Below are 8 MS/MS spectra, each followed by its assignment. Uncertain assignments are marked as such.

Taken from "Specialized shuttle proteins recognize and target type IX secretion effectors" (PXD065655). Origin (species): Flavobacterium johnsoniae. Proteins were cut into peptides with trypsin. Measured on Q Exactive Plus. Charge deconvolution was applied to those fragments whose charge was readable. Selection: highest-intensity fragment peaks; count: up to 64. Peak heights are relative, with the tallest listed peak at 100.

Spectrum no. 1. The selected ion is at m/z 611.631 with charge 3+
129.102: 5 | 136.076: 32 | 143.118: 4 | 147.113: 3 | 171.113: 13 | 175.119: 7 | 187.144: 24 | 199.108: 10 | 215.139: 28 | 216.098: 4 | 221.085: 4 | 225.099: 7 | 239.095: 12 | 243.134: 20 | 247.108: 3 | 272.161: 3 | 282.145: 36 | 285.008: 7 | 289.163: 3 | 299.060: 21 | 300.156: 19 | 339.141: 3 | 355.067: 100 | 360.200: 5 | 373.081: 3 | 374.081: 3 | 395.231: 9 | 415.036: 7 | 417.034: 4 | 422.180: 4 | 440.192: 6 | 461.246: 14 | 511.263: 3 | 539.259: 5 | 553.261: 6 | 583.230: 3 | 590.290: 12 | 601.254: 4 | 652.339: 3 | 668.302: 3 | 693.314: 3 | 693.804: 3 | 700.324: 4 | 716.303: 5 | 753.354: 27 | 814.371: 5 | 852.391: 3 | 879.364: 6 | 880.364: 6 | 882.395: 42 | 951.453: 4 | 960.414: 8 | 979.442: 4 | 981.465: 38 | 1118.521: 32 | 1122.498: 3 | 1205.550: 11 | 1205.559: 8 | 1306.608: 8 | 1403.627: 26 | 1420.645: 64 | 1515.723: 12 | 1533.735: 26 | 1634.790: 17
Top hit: [+27.9949]-GITINTSHVEYETANR (80%); else GIT[+27.9949]INTSHVEYETANR (5%)
Fragment annotation for the leading candidate:
129.102: 5 (?) | 136.076: 32 (imm(Y)) | 143.118: 4 (?) | 147.113: 3 (?) | 171.113: 13 (a2) | 175.119: 7 (y1) | 187.144: 24 (int(IT-CO)) | 199.108: 10 (b2) | 215.139: 28 (int(IT)) | 216.098: 4 (int(NT)) | 221.085: 4 (?) | 225.099: 7 (int(SH)) | 239.095: 12 (?) | 243.134: 20 (?) | 247.108: 3 (?) | 272.161: 3 (a3) | 282.145: 36 (b3-H2O) | 285.008: 7 (?) | 289.163: 3 (y2) | 299.060: 21 (?) | 300.156: 19 (b3) | 339.141: 3 (?) | 355.067: 100 (?) | 360.200: 5 (y3) | 373.081: 3 (?) | 374.081: 3 (?) | 395.231: 9 (b4-H2O) | 415.036: 7 (?) | 417.034: 4 (?) | 422.180: 4 (?) | 440.192: 6 (int(NTSH)) | 461.246: 14 (y4) | 511.263: 3 (?) | 539.259: 5 (?) | 553.261: 6 (?) | 583.230: 3 (?) | 590.290: 12 (y5) | 601.254: 4 (?) | 652.339: 3 (?) | 668.302: 3 (?) | 693.314: 3 (?) | 693.804: 3 (?) | 700.324: 4 (?) | 716.303: 5 (?) | 753.354: 27 (y6) | 814.371: 5 (?) | 852.391: 3 (?) | 879.364: 6 (?) | 880.364: 6 (?) | 882.395: 42 (y7) | 951.453: 4 (?) | 960.414: 8 (?) | 979.442: 4 (?) | 981.465: 38 (y8) | 1118.521: 32 (y9) | 1122.498: 3 (?) | 1205.550: 11 (y10) | 1205.559: 8 (?) | 1306.608: 8 (y11) | 1403.627: 26 (y12-NH3) | 1420.645: 64 (y12) | 1515.723: 12 (y13-H2O) | 1533.735: 26 (y13) | 1634.790: 17 (y14)

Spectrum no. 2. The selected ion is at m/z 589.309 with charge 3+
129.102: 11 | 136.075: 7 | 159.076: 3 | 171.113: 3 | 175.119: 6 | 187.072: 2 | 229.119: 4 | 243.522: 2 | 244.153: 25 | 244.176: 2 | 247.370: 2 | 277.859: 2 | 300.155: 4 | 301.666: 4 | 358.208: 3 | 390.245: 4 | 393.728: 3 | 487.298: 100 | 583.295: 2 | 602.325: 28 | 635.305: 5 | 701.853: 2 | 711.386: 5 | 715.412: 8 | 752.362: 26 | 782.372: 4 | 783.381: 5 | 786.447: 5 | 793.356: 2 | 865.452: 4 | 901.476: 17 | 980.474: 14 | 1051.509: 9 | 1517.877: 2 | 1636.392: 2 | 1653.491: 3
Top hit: [+27.9949]-GIFKDYIDALDPSKR (85%)
Fragment annotation:
129.102: 11 (?) | 136.075: 7 (imm(Y)) | 159.076: 3 (int(DA-CO)) | 171.113: 3 (a2) | 175.119: 6 (y1) | 187.072: 2 (int(DA)) | 229.119: 4 (int(ID)) | 243.522: 2 (?) | 244.153: 25 (y4²⁺) | 244.176: 2 (?) | 247.370: 2 (?) | 277.859: 2 (?) | 300.155: 4 (int(IDA)) | 301.666: 4 (y5²⁺) | 358.208: 3 (y6²⁺) | 390.245: 4 (y3) | 393.728: 3 (y7²⁺) | 487.298: 100 (y4) | 583.295: 2 (?) | 602.325: 28 (y5) | 635.305: 5 (?) | 701.853: 2 (?) | 711.386: 5 (?) | 715.412: 8 (y6) | 752.362: 26 (b6) | 782.372: 4 (?) | 783.381: 5 (?) | 786.447: 5 (y7) | 793.356: 2 (?) | 865.452: 4 (b7) | 901.476: 17 (y8) | 980.474: 14 (b8) | 1051.509: 9 (b9) | 1517.877: 2 (?) | 1636.392: 2 (?) | 1653.491: 3 (?)

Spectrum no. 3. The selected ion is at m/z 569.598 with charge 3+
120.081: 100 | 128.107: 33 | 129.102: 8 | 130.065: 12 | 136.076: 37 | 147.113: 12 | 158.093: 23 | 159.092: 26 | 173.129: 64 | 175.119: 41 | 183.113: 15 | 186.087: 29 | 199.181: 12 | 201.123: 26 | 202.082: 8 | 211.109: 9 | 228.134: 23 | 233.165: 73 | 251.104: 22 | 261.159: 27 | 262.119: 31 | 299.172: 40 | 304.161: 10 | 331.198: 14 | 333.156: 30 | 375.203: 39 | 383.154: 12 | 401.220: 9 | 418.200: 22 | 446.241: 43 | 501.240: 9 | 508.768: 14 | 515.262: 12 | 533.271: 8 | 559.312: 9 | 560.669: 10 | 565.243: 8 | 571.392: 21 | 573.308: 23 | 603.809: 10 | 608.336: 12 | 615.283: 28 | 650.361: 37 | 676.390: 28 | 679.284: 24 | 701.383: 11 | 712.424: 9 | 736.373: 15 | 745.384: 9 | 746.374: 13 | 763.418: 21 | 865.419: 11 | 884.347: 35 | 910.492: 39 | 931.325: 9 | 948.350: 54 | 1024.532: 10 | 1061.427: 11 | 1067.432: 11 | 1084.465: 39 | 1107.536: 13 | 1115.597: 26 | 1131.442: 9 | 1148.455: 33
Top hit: IFNAISLN[-17.0265]GDNM[+15.9949]NER (70%)
Fragment annotation:
120.081: 100 (imm(F)) | 128.107: 33 (?) | 129.102: 8 (?) | 130.065: 12 (?) | 136.076: 37 (?) | 147.113: 12 (?) | 158.093: 23 (y1-NH3) | 159.092: 26 (?) | 173.129: 64 (?) | 175.119: 41 (y1) | 183.113: 15 (?) | 186.087: 29 (?) | 199.181: 12 (?) | 201.123: 26 (?) | 202.082: 8 (?) | 211.109: 9 (?) | 228.134: 23 (?) | 233.165: 73 (a2) | 251.104: 22 (?) | 261.159: 27 (b2) | 262.119: 31 (?) | 299.172: 40 (int(NAI)) | 304.161: 10 (y2) | 331.198: 14 (?) | 333.156: 30 (int(FNA)) | 375.203: 39 (b3) | 383.154: 12 (int(LN[-17.0265]GD)) | 401.220: 9 (?) | 418.200: 22 (y3) | 446.241: 43 (b4) | 501.240: 9 (y4-CH4SO) | 508.768: 14 (?) | 515.262: 12 (?) | 533.271: 8 (?) | 559.312: 9 (?) | 560.669: 10 (?) | 565.243: 8 (y4) | 571.392: 21 (?) | 573.308: 23 (?) | 603.809: 10 (?) | 608.336: 12 (?) | 615.283: 28 (y5-CH4SO) | 650.361: 37 (?) | 676.390: 28 (?) | 679.284: 24 (y5) | 701.383: 11 (?) | 712.424: 9 (?) | 736.373: 15 (?) | 745.384: 9 (?) | 746.374: 13 (?) | 763.418: 21 (?) | 865.419: 11 (?) | 884.347: 35 (y8-CH4SO) | 910.492: 39 (?) | 931.325: 9 (y8-NH3) | 948.350: 54 (y8) | 1024.532: 10 (?) | 1061.427: 11 (y9) | 1067.432: 11 (?) | 1084.465: 39 (y10-CH4SO) | 1107.536: 13 (?) | 1115.597: 26 (?) | 1131.442: 9 (y10-NH3) | 1148.455: 33 (y10)

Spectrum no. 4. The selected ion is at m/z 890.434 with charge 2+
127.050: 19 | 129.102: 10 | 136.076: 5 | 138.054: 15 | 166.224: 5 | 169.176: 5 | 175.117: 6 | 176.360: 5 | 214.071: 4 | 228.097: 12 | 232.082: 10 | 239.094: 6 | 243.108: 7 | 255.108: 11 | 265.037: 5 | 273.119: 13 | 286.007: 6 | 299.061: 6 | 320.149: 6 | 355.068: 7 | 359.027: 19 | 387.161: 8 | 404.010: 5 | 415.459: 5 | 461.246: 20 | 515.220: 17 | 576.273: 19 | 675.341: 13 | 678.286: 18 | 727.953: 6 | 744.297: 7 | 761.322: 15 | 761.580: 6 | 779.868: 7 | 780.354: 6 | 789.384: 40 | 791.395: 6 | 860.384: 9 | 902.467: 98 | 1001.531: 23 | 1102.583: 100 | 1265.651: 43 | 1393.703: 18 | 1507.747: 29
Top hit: [+57.0215]-NTNQYTVLNVDQASR (70%)
Fragment annotation:
127.050: 19 (?) | 129.102: 10 (?) | 136.076: 5 (imm(Y)) | 138.054: 15 (?) | 166.224: 5 (?) | 169.176: 5 (?) | 175.117: 6 (y1) | 176.360: 5 (?) | 214.071: 4 (?) | 228.097: 12 (?) | 232.082: 10 (?) | 239.094: 6 (?) | 243.108: 7 (int(NQ)) | 255.108: 11 (b2-H2O) | 265.037: 5 (?) | 273.119: 13 (b2) | 286.007: 6 (?) | 299.061: 6 (?) | 320.149: 6 (?) | 355.068: 7 (?) | 359.027: 19 (?) | 387.161: 8 (b3) | 404.010: 5 (?) | 415.459: 5 (?) | 461.246: 20 (y4) | 515.220: 17 (b4) | 576.273: 19 (y5) | 675.341: 13 (y6) | 678.286: 18 (b5) | 727.953: 6 (?) | 744.297: 7 (?) | 761.322: 15 (b6-H2O) | 761.580: 6 (?) | 779.868: 7 (?) | 780.354: 6 (?) | 789.384: 40 (y7) | 791.395: 6 (?) | 860.384: 9 (b7-H2O) | 902.467: 98 (y8) | 1001.531: 23 (y9) | 1102.583: 100 (y10) | 1265.651: 43 (y11) | 1393.703: 18 (y12) | 1507.747: 29 (y13)

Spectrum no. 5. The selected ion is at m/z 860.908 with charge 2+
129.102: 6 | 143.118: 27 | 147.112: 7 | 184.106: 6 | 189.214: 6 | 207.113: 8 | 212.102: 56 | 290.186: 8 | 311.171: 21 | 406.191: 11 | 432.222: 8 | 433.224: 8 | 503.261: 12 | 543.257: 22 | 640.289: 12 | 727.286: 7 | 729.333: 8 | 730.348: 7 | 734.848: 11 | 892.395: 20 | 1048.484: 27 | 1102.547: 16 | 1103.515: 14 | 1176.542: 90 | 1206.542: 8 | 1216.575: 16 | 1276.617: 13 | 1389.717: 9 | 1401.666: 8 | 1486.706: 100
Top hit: FSPNVGAGVYWHSD[+57.0215]K (65%); else FSPNVGAGVYWH[+57.0215]SDK (5%)
Fragment annotation for the leading candidate:
129.102: 6 (y1-H2O) | 143.118: 27 (?) | 147.112: 7 (y1) | 184.106: 6 (int(PN-CO)) | 189.214: 6 (?) | 207.113: 8 (a2) | 212.102: 56 (int(PN)) | 290.186: 8 (?) | 311.171: 21 (int(PNV)) | 406.191: 11 (y3) | 432.222: 8 (?) | 433.224: 8 (?) | 503.261: 12 (?) | 543.257: 22 (y4) | 640.289: 12 (?) | 727.286: 7 (?) | 729.333: 8 (y5) | 730.348: 7 (b8) | 734.848: 11 (y13-H2O²⁺) | 892.395: 20 (y6) | 1048.484: 27 (y8) | 1102.547: 16 (?) | 1103.515: 14 (?) | 1176.542: 90 (y10) | 1206.542: 8 (?) | 1216.575: 16 (?) | 1276.617: 13 (?) | 1389.717: 9 (?) | 1401.666: 8 (?) | 1486.706: 100 (y13)

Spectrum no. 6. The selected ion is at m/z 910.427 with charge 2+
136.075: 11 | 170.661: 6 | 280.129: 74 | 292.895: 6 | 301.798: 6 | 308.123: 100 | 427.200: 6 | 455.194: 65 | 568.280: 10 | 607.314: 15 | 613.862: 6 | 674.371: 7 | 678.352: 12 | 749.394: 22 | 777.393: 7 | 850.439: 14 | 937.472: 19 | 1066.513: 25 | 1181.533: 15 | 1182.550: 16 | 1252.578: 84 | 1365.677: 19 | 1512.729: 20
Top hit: [+57.0215]-SYFIADESTAAGQQFK (65%)
Fragment annotation:
136.075: 11 (imm(Y)) | 170.661: 6 (?) | 280.129: 74 (a2) | 292.895: 6 (?) | 301.798: 6 (?) | 308.123: 100 (b2) | 427.200: 6 (a3) | 455.194: 65 (b3) | 568.280: 10 (b4) | 607.314: 15 (y5) | 613.862: 6 (?) | 674.371: 7 (?) | 678.352: 12 (y6) | 749.394: 22 (y7) | 777.393: 7 (?) | 850.439: 14 (y8) | 937.472: 19 (y9) | 1066.513: 25 (y10) | 1181.533: 15 (y11) | 1182.550: 16 (?) | 1252.578: 84 (y12) | 1365.677: 19 (y13) | 1512.729: 20 (y14)

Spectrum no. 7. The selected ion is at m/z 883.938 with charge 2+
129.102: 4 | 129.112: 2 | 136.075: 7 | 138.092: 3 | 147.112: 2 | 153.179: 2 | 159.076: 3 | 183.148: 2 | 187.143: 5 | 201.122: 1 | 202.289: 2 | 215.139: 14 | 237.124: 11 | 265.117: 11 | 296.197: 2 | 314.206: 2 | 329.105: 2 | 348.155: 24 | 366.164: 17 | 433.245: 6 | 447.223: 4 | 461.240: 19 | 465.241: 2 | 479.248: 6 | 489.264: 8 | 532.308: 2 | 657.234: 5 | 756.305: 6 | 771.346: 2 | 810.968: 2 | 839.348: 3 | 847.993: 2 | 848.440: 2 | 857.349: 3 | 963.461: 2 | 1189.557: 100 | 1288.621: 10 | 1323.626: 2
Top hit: TYTIVPEDEE[+57.0215]VTVSK (35%); else TYTIVPEDE[+57.0215]EVTVSK (35%); else TYTIVPED[+57.0215]EEVTVSK (5%)
Fragment annotation for the leading candidate:
129.102: 4 (y1-H2O) | 129.112: 2 (?) | 136.075: 7 (imm(Y)) | 138.092: 3 (?) | 147.112: 2 (y1) | 153.179: 2 (?) | 159.076: 3 (?) | 183.148: 2 (?) | 187.143: 5 (int(TI-CO)) | 201.122: 1 (int(VT)) | 202.289: 2 (?) | 215.139: 14 (int(TI)) | 237.124: 11 (a2) | 265.117: 11 (b2) | 296.197: 2 (int(TIV-H2O)) | 314.206: 2 (int(TIV)) | 329.105: 2 (?) | 348.155: 24 (b3-H2O) | 366.164: 17 (b3) | 433.245: 6 (?) | 447.223: 4 (?) | 461.240: 19 (b4-H2O) | 465.241: 2 (?) | 479.248: 6 (b4) | 489.264: 8 (?) | 532.308: 2 (?) | 657.234: 5 (int(PEDEE[+57.0215])) | 756.305: 6 (int(PEDEE[+57.0215]V)) | 771.346: 2 (?) | 810.968: 2 (?) | 839.348: 3 (?) | 847.993: 2 (?) | 848.440: 2 (y7) | 857.349: 3 (?) | 963.461: 2 (y8) | 1189.557: 100 (y10) | 1288.621: 10 (y11) | 1323.626: 2 (?)

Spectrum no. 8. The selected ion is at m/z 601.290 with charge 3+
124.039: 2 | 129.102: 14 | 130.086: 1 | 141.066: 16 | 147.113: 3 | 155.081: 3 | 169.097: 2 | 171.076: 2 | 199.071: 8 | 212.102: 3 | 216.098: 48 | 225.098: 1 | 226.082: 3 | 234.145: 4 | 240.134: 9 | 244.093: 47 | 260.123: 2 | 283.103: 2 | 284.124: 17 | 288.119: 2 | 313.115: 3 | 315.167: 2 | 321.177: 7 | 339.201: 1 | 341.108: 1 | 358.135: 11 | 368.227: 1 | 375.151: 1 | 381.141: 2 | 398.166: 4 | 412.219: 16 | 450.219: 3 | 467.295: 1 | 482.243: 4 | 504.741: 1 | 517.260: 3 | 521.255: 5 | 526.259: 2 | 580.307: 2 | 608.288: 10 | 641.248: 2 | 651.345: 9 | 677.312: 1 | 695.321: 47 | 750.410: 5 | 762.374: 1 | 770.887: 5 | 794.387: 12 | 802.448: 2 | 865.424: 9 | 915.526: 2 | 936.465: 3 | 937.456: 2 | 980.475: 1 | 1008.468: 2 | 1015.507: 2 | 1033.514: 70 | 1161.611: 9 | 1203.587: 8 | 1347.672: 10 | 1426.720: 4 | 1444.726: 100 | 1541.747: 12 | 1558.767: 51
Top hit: [+57.0215]-GENPGEKPAAVSSAESSK (45%); else GE[+57.0215]NPGEKPAAVSSAESSK (25%)
Fragment annotation for the leading candidate:
124.039: 2 (?) | 129.102: 14 (y1-H2O) | 130.086: 1 (y1-NH3) | 141.066: 16 (?) | 147.113: 3 (y1) | 155.081: 3 (int(PG)) | 169.097: 2 (int(PA)) | 171.076: 2 (?) | 199.071: 8 (?) | 212.102: 3 (int(NP)) | 216.098: 48 (a2) | 225.098: 1 (?) | 226.082: 3 (b2-H2O) | 234.145: 4 (y2) | 240.134: 9 (int(PAA)) | 244.093: 47 (b2) | 260.123: 2 (?) | 283.103: 2 (?) | 284.124: 17 (int(PGE)) | 288.119: 2 (int(SAE)) | 313.115: 3 (?) | 315.167: 2 (int(GEK)) | 321.177: 7 (y3) | 339.201: 1 (int(PAAV)) | 341.108: 1 (b3-NH3) | 358.135: 11 (b3) | 368.227: 1 (int(KPAA)) | 375.151: 1 (int(SSAE)) | 381.141: 2 (?) | 398.166: 4 (int(ENPG)) | 412.219: 16 (int(PGEK)) | 450.219: 3 (y4) | 467.295: 1 (?) | 482.243: 4 (y15³⁺) | 504.741: 1 (b10²⁺) | 517.260: 3 (y11²⁺) | 521.255: 5 (y5) | 526.259: 2 (?) | 580.307: 2 (int(PGEKPA)) | 608.288: 10 (y6) | 641.248: 2 (b6) | 651.345: 9 (?) | 677.312: 1 (y7-H2O) | 695.321: 47 (y7) | 750.410: 5 (?) | 762.374: 1 (?) | 770.887: 5 (y16-H2O²⁺) | 794.387: 12 (y8) | 802.448: 2 (?) | 865.424: 9 (y9) | 915.526: 2 (?) | 936.465: 3 (y10) | 937.456: 2 (?) | 980.475: 1 (a10) | 1008.468: 2 (b10) | 1015.507: 2 (y11-H2O) | 1033.514: 70 (y11) | 1161.611: 9 (y12) | 1203.587: 8 (?) | 1347.672: 10 (y14) | 1426.720: 4 (y15-H2O) | 1444.726: 100 (y15) | 1541.747: 12 (y16-NH3) | 1558.767: 51 (y16)